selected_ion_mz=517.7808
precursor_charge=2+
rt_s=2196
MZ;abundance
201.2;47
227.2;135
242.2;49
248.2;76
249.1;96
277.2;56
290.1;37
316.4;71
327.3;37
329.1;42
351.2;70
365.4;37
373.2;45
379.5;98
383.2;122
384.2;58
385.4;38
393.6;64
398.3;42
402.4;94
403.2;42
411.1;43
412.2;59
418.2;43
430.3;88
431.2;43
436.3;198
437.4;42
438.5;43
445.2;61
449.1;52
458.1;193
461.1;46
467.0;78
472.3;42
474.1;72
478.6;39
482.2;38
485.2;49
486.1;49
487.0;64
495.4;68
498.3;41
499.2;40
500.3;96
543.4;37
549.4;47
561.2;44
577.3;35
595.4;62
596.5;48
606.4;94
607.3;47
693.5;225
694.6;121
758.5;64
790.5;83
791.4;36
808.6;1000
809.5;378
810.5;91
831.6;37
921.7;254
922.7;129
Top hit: IIDSGIGMTK (prob. 0.99)
Formula: C44H79N11O15S
Precursor error: -0.7 ppm
Cleavages seen: 8 of 9
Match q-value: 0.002
Neutral mass: 1033.547 Da
Specificity: one end was not made by the enzyme
Residues whose order the peaks leave open: T9-K10
Peak identities:
227.2 → b2
248.2 → y2
379.5 → y3
436.3 → y4
437.4 → y4 isotope
549.4 → y5
606.4 → y6
607.3 → y6 isotope
693.5 → y7
694.6 → y7 isotope
790.5 → y8-H2O
808.6 → y8
809.5 → y8 isotope
921.7 → y9
922.7 → y9 isotope

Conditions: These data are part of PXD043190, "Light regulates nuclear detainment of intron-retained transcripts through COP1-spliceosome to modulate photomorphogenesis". The sample was prepared from Arabidopsis thaliana. Digestion of the proteins employed trypsin. Instrument used: Orbitrap Fusion. Fragmentation used: HCD. Fragment masses are of low resolution, good to about 0.5 m/z.